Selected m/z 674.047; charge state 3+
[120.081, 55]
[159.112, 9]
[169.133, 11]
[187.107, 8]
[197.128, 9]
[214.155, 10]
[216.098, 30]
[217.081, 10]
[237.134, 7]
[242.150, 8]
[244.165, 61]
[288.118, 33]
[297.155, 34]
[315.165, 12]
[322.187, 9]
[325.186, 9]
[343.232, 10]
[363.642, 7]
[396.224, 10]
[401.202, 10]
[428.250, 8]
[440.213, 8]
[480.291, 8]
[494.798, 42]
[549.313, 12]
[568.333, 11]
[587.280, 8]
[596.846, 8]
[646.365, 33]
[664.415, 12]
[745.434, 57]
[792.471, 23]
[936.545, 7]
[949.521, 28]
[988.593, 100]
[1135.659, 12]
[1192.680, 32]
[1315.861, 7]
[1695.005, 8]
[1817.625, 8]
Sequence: VSQLSEALGFPVQAIHVPK
How sure: 0.99
Modified residues: none
Chemical formula: C93H150N24O26
Intensity explained: 81%
Backbone bonds with an ion: 11 of 18
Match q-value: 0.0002
Source protein: Pyrophosphate--fructose 6-phosphate 1-phosphotransferase (pfp, A0A2K8U3A9)
Position in protein: 123-141
Species: Candidatus Thiodictyon
Observed mass: 2019.119 Da
Residues whose order the peaks leave open: V1-S2, S5-L8, P11-V12, A14-I15, P18-K19
Assigned peaks:
  120.08 F immonium
  159.11 a2
  169.13 internal-PV-CO
  187.11 b2
  197.13 internal-PV
  214.16 internal-QL-CO
  216.10 internal-SQ
  217.08 internal-SE
  237.13 internal-HV
  242.15 internal-QL
  244.17 y2
  288.12 internal-SEA
  297.16 b3-H2O
  315.17 b3
  322.19 internal-AIH
  325.19 internal-PVQ
  343.23 y3
  396.22 internal-PVQA
  401.20 internal-LSEA
  428.25 b4
  480.29 y4
  494.80 y9++
  568.33 y10++
  596.85 y11++
  646.37 internal-PVQAIH
  664.42 y6
  792.47 y7
  988.59 y9
  1135.66 y10
  1192.68 y11

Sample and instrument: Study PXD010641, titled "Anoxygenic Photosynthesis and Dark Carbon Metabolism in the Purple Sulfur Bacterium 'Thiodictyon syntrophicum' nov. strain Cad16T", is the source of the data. Sample from Candidatus Thiodictyon syntrophicum str. Cad16. The sample: strain: Cad16T; genome: GCA_002813775.1; material: cells from in situ dialysis bag culture; medium: autotrophic Pfennig's medium II; setting: Lake Cadagno chemocline, in situ. For digestion, trypsin was used. The spectra come from Q Exactive, and fragmentation was by HCD.